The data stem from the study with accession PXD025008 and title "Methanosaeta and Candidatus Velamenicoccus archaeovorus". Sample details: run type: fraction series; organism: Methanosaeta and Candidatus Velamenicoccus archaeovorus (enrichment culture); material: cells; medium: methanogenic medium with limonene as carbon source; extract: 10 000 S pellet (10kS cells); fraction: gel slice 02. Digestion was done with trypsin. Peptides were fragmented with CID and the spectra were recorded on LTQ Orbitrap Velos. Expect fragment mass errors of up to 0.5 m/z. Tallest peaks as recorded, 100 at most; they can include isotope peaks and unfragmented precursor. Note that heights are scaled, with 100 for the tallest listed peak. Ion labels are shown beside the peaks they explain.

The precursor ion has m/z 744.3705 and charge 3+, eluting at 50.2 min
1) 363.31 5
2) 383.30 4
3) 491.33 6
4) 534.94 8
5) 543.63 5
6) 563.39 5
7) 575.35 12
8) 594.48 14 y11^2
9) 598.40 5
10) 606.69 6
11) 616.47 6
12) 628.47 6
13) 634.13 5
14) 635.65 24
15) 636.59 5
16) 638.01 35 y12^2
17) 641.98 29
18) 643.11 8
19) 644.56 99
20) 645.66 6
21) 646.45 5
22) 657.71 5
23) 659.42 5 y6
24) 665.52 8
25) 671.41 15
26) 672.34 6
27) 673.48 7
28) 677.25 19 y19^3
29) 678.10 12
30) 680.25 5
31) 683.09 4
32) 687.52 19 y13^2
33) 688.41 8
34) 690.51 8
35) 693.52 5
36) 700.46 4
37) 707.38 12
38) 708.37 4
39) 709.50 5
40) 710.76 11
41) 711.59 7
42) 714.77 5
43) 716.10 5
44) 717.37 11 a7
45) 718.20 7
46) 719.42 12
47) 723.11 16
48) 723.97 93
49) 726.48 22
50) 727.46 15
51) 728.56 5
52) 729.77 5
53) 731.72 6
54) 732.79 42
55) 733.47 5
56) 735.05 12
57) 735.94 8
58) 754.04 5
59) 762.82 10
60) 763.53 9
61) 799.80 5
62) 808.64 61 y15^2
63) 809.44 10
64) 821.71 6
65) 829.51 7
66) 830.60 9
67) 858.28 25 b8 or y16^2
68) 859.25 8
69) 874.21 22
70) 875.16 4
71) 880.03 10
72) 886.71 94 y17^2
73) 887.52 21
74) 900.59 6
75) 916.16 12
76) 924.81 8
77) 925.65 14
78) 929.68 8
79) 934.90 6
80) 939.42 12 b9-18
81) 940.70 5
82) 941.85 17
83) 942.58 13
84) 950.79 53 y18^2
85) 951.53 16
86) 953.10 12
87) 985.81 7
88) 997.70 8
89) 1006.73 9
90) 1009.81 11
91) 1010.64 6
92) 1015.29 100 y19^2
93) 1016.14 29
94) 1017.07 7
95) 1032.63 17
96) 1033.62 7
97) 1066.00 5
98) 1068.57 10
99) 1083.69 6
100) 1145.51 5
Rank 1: TTEQGVELVSGPMKDANDALR - 0.99
PTMs: none
Elemental formula: C92H155N27O35S
Theoretical neutral mass: 2230.0900 Da
Precursor error: -0.1 ppm
Intensity explained: 31%
Bonds covered: 8 of 20
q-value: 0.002
Order not fixed by the main ion series: G5-V6, E7-L8, G11-D15, A16-R21